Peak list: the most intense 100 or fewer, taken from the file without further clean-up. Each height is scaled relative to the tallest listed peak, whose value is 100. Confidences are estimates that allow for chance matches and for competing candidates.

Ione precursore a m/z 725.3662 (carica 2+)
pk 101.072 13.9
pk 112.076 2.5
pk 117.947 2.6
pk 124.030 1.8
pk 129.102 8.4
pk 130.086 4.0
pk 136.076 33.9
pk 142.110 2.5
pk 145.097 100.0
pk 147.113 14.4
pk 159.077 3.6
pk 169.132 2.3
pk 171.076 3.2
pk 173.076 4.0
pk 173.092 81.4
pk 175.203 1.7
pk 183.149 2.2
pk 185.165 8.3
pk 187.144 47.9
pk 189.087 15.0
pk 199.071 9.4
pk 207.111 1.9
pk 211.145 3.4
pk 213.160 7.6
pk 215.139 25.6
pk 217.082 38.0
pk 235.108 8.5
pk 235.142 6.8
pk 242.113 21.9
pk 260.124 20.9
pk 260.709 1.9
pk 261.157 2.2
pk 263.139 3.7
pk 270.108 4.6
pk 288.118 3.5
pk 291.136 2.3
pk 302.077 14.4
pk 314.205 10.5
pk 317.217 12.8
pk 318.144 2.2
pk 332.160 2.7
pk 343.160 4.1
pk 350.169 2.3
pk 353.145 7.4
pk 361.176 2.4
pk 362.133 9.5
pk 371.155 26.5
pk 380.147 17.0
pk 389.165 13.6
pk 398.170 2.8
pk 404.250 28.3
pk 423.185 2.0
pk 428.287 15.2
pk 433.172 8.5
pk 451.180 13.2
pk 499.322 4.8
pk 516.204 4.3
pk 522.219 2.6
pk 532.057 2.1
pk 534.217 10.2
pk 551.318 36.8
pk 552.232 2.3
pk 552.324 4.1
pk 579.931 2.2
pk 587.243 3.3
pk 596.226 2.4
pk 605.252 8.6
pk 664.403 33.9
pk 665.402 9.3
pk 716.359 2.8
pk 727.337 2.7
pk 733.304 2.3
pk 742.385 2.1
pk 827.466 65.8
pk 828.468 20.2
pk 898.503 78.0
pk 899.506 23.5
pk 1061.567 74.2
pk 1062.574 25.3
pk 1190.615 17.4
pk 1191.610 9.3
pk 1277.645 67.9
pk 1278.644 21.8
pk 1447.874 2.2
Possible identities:
1. TASEYAYLFSGIK, 0.99
Modifications: none
Formula: C68H100N14O21
Theoretical neutral mass: 1448.7187 Da
Error: -0.6 ppm
Share of listed intensity explained: 80%
Cleavages seen: 10 of 12
From protein: Peptide ABC transporter substrate-binding protein (BSQ49_11180, A0A3S6QWT5)
Location: 127-139
Protein's organism: Liquorilactobacillus hordei
Residues the ladder does not order: T1-A2, G11-I12
Peak labels: 145.097 a2 | 173.092 b2 | 898.503 y8 | 1061.567 y9 | 1277.645 y11 | 827.466 y7 | 217.082 internal SE | 551.318 y5 | 664.403 y6 | 136.076 imm Y | 404.250 y4 | 371.155 b4-H2O | 1062.574 y9 isotope | 899.506 y8 isotope | 242.113 b3-H2O | 1278.644 y11 isotope | 260.124 b3 | 828.468 y7 isotope | 1190.615 y10 | 380.147 internal SEY | 189.087 internal SE-CO | 147.113 y1 | 389.165 b4 | 451.180 internal ASEY | 317.217 y3 | 534.217 b5-H2O | 362.133 internal SEY-H2O | 199.071 internal SE-H2O | 1191.610 y10 isotope | 665.402 y6 isotope | 605.252 b6-H2O | 235.108 internal YA | 129.102 y1-H2O | 270.108 internal ASE-H2O | 552.324 y5 isotope | 130.086 y1-NH3 | 159.077 internal AS | 288.118 internal ASE | 716.359 p-H2O++ | 398.170 internal YAY | 552.232 b5 | 207.111 internal YA-CO

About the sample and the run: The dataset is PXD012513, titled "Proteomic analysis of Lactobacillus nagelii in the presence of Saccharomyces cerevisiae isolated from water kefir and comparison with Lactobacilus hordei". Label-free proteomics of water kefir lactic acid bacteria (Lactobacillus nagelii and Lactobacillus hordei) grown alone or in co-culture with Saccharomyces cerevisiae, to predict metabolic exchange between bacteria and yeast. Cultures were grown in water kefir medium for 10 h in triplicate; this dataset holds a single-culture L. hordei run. The peptides come from proteins digested with trypsin. Instrument: Q Exactive HF; fragmentation: HCD.